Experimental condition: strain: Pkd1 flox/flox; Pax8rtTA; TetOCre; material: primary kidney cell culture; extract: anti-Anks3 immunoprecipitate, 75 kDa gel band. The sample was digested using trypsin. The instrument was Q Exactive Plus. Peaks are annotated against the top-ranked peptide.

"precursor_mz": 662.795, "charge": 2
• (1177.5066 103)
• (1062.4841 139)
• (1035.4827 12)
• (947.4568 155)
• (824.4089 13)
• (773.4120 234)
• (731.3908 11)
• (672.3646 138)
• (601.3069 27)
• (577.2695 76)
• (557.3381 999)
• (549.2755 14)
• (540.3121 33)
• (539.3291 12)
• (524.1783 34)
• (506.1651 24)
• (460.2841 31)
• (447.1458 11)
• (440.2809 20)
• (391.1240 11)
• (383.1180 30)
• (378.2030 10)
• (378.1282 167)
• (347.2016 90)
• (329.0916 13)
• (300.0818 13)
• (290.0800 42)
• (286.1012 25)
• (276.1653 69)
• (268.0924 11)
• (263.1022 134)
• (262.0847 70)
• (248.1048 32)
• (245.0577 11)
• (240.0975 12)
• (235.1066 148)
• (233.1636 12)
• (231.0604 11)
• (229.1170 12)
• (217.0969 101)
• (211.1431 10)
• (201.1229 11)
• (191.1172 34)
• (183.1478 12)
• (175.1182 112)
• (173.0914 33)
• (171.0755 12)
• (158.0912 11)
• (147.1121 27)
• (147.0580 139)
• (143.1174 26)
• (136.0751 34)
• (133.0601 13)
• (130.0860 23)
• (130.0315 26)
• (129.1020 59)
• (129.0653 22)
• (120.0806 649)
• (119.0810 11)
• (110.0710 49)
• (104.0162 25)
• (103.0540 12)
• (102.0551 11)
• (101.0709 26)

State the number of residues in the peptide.
A total of 11 residues.

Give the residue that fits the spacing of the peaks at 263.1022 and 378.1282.
The interval measures 115.0260 and matches aspartate (D), residue mass 115.0269.

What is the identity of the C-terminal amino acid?
Arginine, R.

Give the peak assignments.
175.1182  y1
276.1653  y2
347.2016  y3
460.2841  y4
557.3381  y5
672.3646  y6
773.4120  y7
947.4568  y8
1062.4841  y9
1177.5066  y10
263.1022  b2
378.1282  b3
158.0912  y1-NH3
539.3291  y5-H2O
540.3121  y5-NH3
378.2030  y7-H2O^2
235.1066  a2
173.0914  int AT
183.1478  int PL-CO
211.1431  int PL
231.0604  int DD
262.0847  int DC[Propionamide]-CO
290.0800  int DC[Propionamide]
391.1240  int DC[Propionamide]T
120.0806  Imm-F

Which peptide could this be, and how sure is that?
FDDC[Propionamide]TDPLATR 90%

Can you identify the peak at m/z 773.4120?
You are looking at y7 at m/z 773.4120, which corresponds to the last 7 residues (TDPLATR), charge 1+.

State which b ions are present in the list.
b2 and b3.